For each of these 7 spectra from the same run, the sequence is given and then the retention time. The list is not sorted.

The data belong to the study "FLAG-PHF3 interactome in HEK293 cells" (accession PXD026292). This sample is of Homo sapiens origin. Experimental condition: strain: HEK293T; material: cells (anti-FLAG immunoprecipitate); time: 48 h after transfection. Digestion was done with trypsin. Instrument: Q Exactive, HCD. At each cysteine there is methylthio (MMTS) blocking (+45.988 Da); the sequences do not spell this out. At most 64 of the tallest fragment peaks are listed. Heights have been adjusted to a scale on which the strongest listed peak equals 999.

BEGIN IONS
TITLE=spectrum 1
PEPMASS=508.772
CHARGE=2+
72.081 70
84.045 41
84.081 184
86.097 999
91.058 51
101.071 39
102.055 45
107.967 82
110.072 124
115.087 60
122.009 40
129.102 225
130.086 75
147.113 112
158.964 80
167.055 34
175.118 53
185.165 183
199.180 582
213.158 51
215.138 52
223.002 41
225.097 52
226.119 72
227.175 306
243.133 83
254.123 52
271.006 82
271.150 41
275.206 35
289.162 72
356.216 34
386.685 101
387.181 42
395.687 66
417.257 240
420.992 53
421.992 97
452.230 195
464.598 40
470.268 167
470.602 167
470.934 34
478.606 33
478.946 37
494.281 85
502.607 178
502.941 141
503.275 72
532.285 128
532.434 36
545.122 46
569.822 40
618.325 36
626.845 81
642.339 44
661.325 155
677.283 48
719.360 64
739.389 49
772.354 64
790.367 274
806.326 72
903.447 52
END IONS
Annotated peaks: y1 at 147.113, y3 at 417.257, y4 at 532.285, y5 at 661.325, y6 at 790.367, y6(2+) at 395.687, y7 at 903.447, y7(2+) at 452.230, b2 at 227.175, b3 at 356.216, y1-H2O at 129.102, y1-NH3 at 130.086, y6-H2O at 772.354, y6-H2O(2+) at 386.685, a2 at 199.180, internal LE-CO at 215.138, internal LE at 243.133, internal NR at 271.150, immonium E-H2O at 84.045, immonium K-NH3 at 84.081, immonium L/I at 86.097, immonium E at 102.055
Candidates:
  ILEEN(+0.98)NRK (0.98)
Eluted at 17.5 min

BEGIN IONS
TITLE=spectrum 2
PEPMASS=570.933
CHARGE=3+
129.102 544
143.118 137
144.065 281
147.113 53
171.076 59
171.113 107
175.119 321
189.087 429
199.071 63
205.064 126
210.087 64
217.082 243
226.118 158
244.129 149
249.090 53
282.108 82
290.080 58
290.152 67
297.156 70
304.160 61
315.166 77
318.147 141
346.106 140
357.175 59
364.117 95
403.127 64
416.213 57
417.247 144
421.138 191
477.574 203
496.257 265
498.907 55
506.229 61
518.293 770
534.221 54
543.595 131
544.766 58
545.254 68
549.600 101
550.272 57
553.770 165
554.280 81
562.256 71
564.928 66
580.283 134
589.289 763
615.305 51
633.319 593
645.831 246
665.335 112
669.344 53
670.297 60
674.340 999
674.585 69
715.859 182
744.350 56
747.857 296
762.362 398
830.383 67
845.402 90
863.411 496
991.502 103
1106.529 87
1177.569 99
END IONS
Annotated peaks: y1 at 175.119, y2 at 304.160, y3 at 417.247, y4 at 518.293, y5 at 633.319, y6 at 762.362, y7 at 863.411, y8 at 991.502, y8(2+) at 496.257, y9 at 1106.529, y9(2+) at 553.770, y10 at 1177.569, y10(2+) at 589.289, y11(2+) at 645.831, y12(2+) at 674.340, y13(2+) at 747.857, y13(3+) at 498.907, b2 at 217.082, b3 at 364.117, b4 at 421.138, b5 at 534.221, y5-H2O at 615.305, y6-H2O at 744.350, y7-H2O at 845.402, y9-H2O(2+) at 544.766, y9-NH3(2+) at 545.254, y10-H2O(2+) at 580.283, y12-H2O(2+) at 665.335, y13-CH4SO(2+) at 715.859, b2-H2O at 199.071, b3-H2O at 346.106, b4-H2O at 403.127, a2 at 189.087, a5 at 506.229, p-CH4SO(3+) at 549.600, p-H2O(3+) at 564.928, internal GI-CO at 143.118, internal GI at 171.113, internal M(+15.99)G at 205.064, internal DK at 244.129, internal TM(+15.99) at 249.090, internal ADK at 315.166, internal M(+15.99)GI at 318.147, internal GIAD at 357.175, internal ADKT at 416.213
Candidates:
  DTM(+15.99)GIADKTEN(+0.98)TLER (0.99)
Eluted at 49.7 min

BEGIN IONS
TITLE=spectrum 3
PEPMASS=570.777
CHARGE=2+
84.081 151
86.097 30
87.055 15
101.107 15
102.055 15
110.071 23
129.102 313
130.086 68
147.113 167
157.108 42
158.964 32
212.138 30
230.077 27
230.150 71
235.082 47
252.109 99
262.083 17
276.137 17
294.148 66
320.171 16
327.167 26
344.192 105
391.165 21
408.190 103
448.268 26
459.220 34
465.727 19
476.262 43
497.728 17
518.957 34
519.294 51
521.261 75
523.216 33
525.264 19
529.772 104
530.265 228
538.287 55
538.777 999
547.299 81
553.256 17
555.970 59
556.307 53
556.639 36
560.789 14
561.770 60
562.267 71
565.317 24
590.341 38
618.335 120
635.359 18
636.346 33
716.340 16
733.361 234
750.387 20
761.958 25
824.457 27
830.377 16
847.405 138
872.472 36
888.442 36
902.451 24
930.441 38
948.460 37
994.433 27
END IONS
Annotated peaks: y1 at 147.113, y2 at 294.148, y3 at 408.190, y4 at 523.216, b2 at 320.171, b4 at 476.262, b5 at 547.299, b6 at 618.335, b7 at 733.361, b8 at 847.405, b9 at 994.433, b9(2+) at 497.728, y1-H2O at 129.102, y1-NH3 at 130.086, y2-CH4SO at 230.150, y2-H2O at 276.137, y3-CH4SO at 344.192, y3-NH3 at 391.165, y4-CH4SO at 459.220, b7-NH3 at 716.340, b8-NH3 at 830.377, b9-CH4SO at 930.441, a4 at 448.268, a6 at 590.341, p-CH4SO(2+) at 538.777, p-H2O(2+) at 561.770, p-NH3(2+) at 562.267, immonium K-NH3 at 84.081, immonium N at 87.055, immonium K at 101.107
Candidates:
  RYGVAAN(+0.98)NM(+15.99)K (0.99)
Eluted at 16.7 min

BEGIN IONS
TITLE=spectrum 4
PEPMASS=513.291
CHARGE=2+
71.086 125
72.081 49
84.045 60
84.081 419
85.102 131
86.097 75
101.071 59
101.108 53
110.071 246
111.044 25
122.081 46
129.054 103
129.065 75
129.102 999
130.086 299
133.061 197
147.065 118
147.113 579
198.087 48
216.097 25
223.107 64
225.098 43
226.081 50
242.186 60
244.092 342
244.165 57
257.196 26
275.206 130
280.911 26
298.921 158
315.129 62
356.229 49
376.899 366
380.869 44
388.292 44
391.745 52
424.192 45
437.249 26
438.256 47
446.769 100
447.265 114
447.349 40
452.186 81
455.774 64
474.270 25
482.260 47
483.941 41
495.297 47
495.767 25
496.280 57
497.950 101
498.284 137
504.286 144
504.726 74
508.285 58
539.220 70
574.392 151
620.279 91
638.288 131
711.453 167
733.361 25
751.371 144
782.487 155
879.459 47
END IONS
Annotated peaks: y1 at 147.113, y2 at 275.206, y3 at 388.292, y5 at 574.392, y6 at 711.453, y6(2+) at 356.229, y7 at 782.487, y7(2+) at 391.745, y8(2+) at 455.774, b2 at 244.092, b3 at 315.129, b4 at 452.186, b5 at 539.220, b6 at 638.288, b7 at 751.371, b8 at 879.459, y1-H2O at 129.102, y1-NH3 at 130.086, y2-H2O at 257.196, y8-H2O(2+) at 446.769, y8-NH3(2+) at 447.265, b2-H2O at 226.081, b6-H2O at 620.279, b7-H2O at 733.361, a2 at 216.097, a4 at 424.192, p-H2O(2+) at 504.286, internal HS at 225.098, internal LK at 242.186, internal HSVL at 437.249, immonium V at 72.081, immonium Q-NH3 at 84.045, immonium K-NH3 at 84.081, immonium L/I at 86.097, immonium Q at 101.071, immonium K at 101.108, immonium H at 110.071
Candidates:
  N(+0.98)QAHSVLKK (0.98)
Eluted at 11.7 min

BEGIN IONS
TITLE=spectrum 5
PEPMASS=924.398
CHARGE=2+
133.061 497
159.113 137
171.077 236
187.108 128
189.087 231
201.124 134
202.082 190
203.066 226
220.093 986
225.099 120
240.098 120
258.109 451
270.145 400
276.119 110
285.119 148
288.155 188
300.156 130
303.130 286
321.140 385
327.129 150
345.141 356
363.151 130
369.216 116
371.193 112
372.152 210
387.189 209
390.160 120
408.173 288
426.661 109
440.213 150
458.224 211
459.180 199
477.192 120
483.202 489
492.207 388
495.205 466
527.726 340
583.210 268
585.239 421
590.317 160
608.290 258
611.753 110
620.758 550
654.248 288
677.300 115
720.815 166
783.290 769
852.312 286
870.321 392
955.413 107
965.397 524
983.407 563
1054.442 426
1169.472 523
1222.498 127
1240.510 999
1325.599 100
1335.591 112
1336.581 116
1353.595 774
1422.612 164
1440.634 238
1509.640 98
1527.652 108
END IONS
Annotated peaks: y1 at 133.061, y2 at 220.093, y3 at 321.140, y4 at 408.173, y5 at 495.205, y6 at 608.290, b2 at 225.099, b5 at 583.210, b6 at 654.248, b7 at 783.290, b8 at 870.321, b9 at 983.407, b9(2+) at 492.207, b10 at 1054.442, b10(2+) at 527.726, b11 at 1169.472, b11(2+) at 585.239, b12 at 1240.510, b12(2+) at 620.758, b13 at 1353.595, b13(2+) at 677.300, b14 at 1440.634, b14(2+) at 720.815, b15 at 1527.652, y2-H2O at 202.082, y2-NH3 at 203.066, y3-H2O at 303.130, y4-H2O at 390.160, y5-H2O at 477.192, b8-H2O at 852.312, b9-H2O at 965.397, b9-H2O(2+) at 483.202, b12-H2O at 1222.498, b12-H2O(2+) at 611.753, b13-H2O at 1335.591, b14-H2O at 1422.612, b15-H2O at 1509.640, a9 at 955.413, a13 at 1325.599, internal ST-H2O at 171.077, internal ST at 189.087, internal SI at 201.124, internal ADA at 258.109, internal LSS-H2O at 270.145, internal SST at 276.119, internal LSS at 288.155, internal IAD at 300.156, internal SSTS at 363.151, internal IADA at 371.193, internal SIAD at 387.189
Candidates:
  HSDNEAESIADALSSTSN (0.99)
Eluted at 109.0 min

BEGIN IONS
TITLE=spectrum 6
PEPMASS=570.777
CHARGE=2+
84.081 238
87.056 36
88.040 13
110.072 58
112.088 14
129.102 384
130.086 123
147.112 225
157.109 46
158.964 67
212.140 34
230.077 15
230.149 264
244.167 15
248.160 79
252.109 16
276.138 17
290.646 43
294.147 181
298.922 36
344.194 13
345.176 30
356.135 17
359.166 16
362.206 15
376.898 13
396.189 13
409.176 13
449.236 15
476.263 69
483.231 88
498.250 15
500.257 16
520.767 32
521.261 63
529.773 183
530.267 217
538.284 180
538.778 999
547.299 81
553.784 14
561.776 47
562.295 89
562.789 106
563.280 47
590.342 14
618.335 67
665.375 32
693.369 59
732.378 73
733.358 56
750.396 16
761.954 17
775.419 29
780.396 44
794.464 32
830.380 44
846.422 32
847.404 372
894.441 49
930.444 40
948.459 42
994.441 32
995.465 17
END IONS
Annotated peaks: y1 at 147.112, y2 at 294.147, y3 at 409.176, b4 at 476.263, b5 at 547.299, b6 at 618.335, b7 at 732.378, b8 at 847.404, b9 at 994.441, y1-H2O at 129.102, y1-NH3 at 130.086, y2-CH4SO at 230.149, y2-H2O at 276.138, y3-CH4SO at 345.176, b5-NH3 at 530.267, b8-NH3 at 830.380, b9-CH4SO at 930.444, a6 at 590.342, p-CH4SO(2+) at 538.778, p-H2O(2+) at 561.776, immonium K-NH3 at 84.081, immonium N at 87.056, immonium R-NH3 at 112.088
Candidates:
  RYGVAANN(+0.98)M(+15.99)K (0.99)
Eluted at 16.1 min

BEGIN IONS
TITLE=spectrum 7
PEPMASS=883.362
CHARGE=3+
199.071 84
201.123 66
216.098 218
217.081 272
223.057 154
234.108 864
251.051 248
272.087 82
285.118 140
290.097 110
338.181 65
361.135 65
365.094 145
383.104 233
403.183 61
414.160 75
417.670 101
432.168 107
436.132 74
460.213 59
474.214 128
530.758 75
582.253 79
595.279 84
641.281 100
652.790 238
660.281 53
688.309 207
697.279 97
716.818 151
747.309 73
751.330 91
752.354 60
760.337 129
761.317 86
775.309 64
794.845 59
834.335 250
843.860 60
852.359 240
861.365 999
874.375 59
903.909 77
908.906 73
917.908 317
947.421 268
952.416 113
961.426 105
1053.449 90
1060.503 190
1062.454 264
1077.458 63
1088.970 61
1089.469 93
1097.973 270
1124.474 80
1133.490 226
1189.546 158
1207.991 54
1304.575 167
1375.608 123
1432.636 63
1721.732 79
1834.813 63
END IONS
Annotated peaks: y2 at 234.108, y3 at 383.104, b2 at 201.123, b3 at 338.181, b5 at 582.253, b6 at 697.279, b7 at 834.335, b7(2+) at 417.670, b8 at 947.421, b8(2+) at 474.214, b9 at 1060.503, b9(2+) at 530.758, b10 at 1189.546, b10(2+) at 595.279, b11 at 1304.575, b11(2+) at 652.790, b12 at 1375.608, b12(2+) at 688.309, b13 at 1432.636, b13(2+) at 716.818, b14(2+) at 760.337, b16 at 1721.732, b16(2+) at 861.365, b17 at 1834.813, b17(2+) at 917.908, b18(2+) at 961.426, b20(2+) at 1062.454, b21(2+) at 1097.973, b22(2+) at 1133.490, b23(2+) at 1207.991, y2-H2O at 216.098, y2-NH3 at 217.081, y3-H2O at 365.094, y4-H2O at 436.132, b14-H2O(2+) at 751.330, b15-H2O(2+) at 794.845, b16-H2O(2+) at 852.359, b17-H2O(2+) at 908.906, b18-H2O(2+) at 952.416, b20-H2O(2+) at 1053.449, b21-H2O(2+) at 1088.970, b22-H2O(2+) at 1124.474, internal CT-CO at 223.057, internal CT at 251.051, internal SSD-H2O at 272.087, internal SSD at 290.097, internal SSDA at 361.135, internal SSDI at 403.183, b21-H2O(2+) M+1 at 1089.469
Candidates:
  LSHEDDHILEDAGSSDISSDAACTN (0.99)
Eluted at 101.7 min